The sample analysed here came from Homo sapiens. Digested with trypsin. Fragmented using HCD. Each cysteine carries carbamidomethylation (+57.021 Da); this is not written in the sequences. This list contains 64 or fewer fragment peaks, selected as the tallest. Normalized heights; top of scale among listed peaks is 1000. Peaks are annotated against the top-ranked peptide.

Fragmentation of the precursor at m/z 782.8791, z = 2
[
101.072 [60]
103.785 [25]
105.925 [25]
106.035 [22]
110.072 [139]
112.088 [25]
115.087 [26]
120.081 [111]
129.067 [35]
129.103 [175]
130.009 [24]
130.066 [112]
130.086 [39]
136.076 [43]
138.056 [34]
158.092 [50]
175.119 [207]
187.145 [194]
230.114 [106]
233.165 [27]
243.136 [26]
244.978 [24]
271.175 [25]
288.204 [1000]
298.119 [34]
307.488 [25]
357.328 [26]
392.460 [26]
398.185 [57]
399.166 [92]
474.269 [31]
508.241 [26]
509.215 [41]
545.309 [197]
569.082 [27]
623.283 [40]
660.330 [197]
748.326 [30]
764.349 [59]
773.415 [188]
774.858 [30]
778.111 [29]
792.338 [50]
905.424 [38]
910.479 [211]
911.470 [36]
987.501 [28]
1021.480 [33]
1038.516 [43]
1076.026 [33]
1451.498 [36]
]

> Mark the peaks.
175.119 y1 +R, 288.204 y2 +L, 474.269 y4 +AD, 545.309 y5 +A, 660.330 y6 +D, 773.415 y7 +L, 910.479 y8 +H, 1038.516 y9 +Q, 298.119 b2 +(pyro)-QW, 399.166 b3 +T, 792.338 b6 +QQH, 905.424 b7 +L, 158.092 y1-NH3, 271.175 y2-NH3, 509.215 b4-H2O, 764.349 a6, 230.114 int TQ, 101.072 imm Q, 110.072 imm H, 112.088 imm R-NH3

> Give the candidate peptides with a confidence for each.
(pyro)-QWTQQHLDAADLR (0.99)

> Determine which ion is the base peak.
The peak at m/z 288.204 is y2: the last 2 residues (LR), charge 1+.

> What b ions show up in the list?
b2, b3, b6 and b7.

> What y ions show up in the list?
y1, y2, y4, y5, y6, y7, y8 and y9.